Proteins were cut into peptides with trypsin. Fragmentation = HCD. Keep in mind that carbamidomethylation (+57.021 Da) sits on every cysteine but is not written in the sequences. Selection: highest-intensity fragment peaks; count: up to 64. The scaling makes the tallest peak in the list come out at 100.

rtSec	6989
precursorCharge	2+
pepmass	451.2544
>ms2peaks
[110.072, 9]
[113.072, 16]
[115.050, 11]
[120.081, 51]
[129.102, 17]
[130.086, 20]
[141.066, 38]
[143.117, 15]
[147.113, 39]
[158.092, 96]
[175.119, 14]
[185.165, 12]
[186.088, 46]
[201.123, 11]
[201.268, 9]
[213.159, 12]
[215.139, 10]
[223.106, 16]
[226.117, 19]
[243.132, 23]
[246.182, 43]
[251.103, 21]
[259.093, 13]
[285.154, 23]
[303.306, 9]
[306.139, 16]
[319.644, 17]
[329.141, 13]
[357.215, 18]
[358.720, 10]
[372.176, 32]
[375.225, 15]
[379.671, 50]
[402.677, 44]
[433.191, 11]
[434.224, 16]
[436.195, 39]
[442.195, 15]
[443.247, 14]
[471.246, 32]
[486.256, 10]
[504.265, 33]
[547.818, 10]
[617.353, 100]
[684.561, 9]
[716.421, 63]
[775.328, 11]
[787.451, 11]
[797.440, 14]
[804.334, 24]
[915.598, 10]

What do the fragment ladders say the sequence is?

The neutral mass is 900.494 Da for the 2+ precursor at m/z 451.2544.

y ions read from the C-terminal end; the starting point is water plus a proton (19.018):
y1 147.113: +128.095 = K
y2 246.182: +99.069 = V
y3 375.225: +129.043 = E
y4 504.265: +129.040 = E
y5 617.353: +113.088 = L/I
y6 716.421: +99.068 = V
y7 787.451: +71.030 = A
What is left from the last y ion to MH+: 114.05 = N

For the b series, read from the N-terminus and start from a proton (1.007):
b2 186.088: +185.081 = possibly A + N, or G + Q
b3 285.154: +99.066 = V

Peptide match NAVLEEVK; calc. mass 900.492 Da. The steps do not tell L from I, so the letters chosen there are not shown by the ladders.

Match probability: 99%
Ions assigned: y1-H2O 129.102; y1-NH3 130.086; y1 147.113; a2 158.092; int VL-CO 185.165; b2 186.088; int VL 213.159; y2 246.182; int EE 259.093; b3 285.154; y3-H2O 357.215; y6 2+ 358.720; int LEE 372.176; y3 375.225; int VLEE 471.246; y4-H2O 486.256; y4 504.265; y5 617.353; y6 716.421; y7 787.451